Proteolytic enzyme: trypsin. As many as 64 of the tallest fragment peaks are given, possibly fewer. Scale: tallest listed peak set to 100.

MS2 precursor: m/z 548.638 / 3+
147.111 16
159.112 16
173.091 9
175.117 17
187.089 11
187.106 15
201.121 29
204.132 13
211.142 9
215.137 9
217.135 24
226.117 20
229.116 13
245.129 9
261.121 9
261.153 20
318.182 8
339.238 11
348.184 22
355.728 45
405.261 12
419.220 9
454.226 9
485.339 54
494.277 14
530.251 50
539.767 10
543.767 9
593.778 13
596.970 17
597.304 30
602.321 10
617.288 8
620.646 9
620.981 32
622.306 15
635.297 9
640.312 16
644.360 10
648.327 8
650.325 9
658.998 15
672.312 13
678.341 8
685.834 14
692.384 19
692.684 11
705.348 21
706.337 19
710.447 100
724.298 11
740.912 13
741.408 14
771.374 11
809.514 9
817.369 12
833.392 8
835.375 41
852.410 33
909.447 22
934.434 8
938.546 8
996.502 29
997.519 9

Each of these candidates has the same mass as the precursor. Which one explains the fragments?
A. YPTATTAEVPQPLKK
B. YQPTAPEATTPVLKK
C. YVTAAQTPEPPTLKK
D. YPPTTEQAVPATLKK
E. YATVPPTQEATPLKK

Option A. Matches among the b and y ions: 13 for A, 2 for B, 2 for C, 5 for D and 3 for E.

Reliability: 99%
Ions assigned:
  147.111 y1
  261.121 b2
  355.728 y6++
  405.261 y7++
  454.226 int. EVPQ
  485.339 y4
  494.277 y14+++
  617.288 b6-H2O
  635.297 b6
  678.341 a7
  692.384 y13++
  706.337 b7
  710.447 y6
  740.912 y14++
  741.408 y14++ 13C
  809.514 y7
  817.369 b8-H2O
  835.375 b8
  934.434 b9
  938.546 y8